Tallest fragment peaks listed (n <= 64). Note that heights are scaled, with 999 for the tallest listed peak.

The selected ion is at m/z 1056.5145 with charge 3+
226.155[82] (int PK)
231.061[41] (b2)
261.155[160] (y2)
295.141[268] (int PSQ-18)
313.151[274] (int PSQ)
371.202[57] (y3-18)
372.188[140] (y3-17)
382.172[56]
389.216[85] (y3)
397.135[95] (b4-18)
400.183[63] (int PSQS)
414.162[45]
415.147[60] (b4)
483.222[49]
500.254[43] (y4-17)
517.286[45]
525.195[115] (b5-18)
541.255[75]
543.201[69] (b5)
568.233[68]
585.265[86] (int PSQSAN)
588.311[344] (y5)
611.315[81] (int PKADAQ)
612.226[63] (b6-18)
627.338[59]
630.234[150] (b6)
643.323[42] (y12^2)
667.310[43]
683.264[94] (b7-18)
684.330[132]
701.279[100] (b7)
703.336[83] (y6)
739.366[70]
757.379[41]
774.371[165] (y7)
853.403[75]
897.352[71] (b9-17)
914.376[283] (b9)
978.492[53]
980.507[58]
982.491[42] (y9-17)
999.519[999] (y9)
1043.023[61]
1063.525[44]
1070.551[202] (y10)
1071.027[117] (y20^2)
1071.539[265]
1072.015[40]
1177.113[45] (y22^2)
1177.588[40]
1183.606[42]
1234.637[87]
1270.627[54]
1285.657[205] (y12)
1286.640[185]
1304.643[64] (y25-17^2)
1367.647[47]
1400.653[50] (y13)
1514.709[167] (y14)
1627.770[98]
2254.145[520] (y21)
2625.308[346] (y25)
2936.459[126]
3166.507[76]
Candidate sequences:
  DDPSQSANVLGEAQKLNDSQAPKADAQQNK (confidence 0.99)
Chemical formula: C129H211N41O52; Precursor error: +2.8 ppm; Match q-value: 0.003; From protein: Immunoglobulin G-binding protein A (spa, P38507); Protein's organism: Staphylococcus aureus; Order taken from the database: P3-S4, G11-L16, S19-Q20, P22-K23, A26-Q27, N29-K30

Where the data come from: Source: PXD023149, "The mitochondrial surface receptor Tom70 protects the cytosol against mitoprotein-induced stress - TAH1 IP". The sample material stems from Saccharomyces cerevisiae. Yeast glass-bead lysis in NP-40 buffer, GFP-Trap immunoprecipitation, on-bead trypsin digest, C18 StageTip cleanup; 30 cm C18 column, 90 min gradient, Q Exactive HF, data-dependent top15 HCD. Sample details: material: cell lysate; extract: GFP-Trap immunoprecipitate. Protease: trypsin. Recorded on Q Exactive HF. Where isotope peaks gave a fragment's charge, it was converted to its singly charged m/z.